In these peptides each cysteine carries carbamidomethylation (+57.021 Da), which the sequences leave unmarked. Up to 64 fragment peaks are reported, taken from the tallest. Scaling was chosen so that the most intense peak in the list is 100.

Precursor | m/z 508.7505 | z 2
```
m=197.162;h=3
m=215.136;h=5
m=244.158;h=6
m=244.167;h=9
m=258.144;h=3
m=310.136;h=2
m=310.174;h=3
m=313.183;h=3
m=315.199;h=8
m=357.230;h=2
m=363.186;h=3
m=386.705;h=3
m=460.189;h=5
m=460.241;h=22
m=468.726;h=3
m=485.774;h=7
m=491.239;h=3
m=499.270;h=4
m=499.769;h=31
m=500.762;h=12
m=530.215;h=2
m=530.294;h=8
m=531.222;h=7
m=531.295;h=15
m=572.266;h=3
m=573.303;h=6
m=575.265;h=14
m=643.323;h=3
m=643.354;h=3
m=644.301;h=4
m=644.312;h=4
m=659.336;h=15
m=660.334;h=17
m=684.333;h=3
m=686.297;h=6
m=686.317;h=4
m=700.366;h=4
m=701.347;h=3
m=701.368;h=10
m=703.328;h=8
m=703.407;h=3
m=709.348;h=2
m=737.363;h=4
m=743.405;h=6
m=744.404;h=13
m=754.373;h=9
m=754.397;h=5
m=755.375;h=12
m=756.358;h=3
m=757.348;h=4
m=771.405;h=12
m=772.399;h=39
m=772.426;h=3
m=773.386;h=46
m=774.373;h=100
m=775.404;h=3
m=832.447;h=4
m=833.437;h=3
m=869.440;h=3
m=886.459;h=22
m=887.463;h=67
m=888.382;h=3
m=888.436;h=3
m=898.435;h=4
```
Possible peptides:
#1 EIAQDPSEK, confident
Modifications: none
Error: +4.2 ppm
Cleavages seen: 6 of 8
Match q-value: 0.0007
Source protein: Stomatin (NEF87_001005, A0ABY6HMU4)
Protein's organism: Candidatus Lokiarchaeum
Residues whose order the peaks leave open: S7-K9
Fragment ions: 215.136 a2+ | 258.144 y2-H2O+ | 363.186 y3+ | 460.241 y4+ | 575.265 y5+ | 686.297 y6-NH3+ | 703.328 y6+ | 756.358 y7-H2O+ | 757.348 y7-NH3+ | 774.373 y7+ | 869.440 y8-H2O+ | 887.463 y8+
Probable second peptide in the scan: KLNESQAPK, charge 2, m/z 507.78; its peaks: 244.167 y2+ | 530.294 y5+ | 659.336 y6+ | 700.366 b6+ | 771.405 b7+ | 773.386 y7+

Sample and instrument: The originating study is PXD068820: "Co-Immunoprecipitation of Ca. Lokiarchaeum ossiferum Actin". Sample origin: Candidatus Lokiarchaeum ossiferum. Recorded for this sample: material: formaldehyde-crosslinked cell lysate; treatment: anti-Lokiactin antibody pull-down; extract: immunoprecipitation, on-bead digest. The proteins underwent trypsin digestion. Spectrometer: timsTOF HT.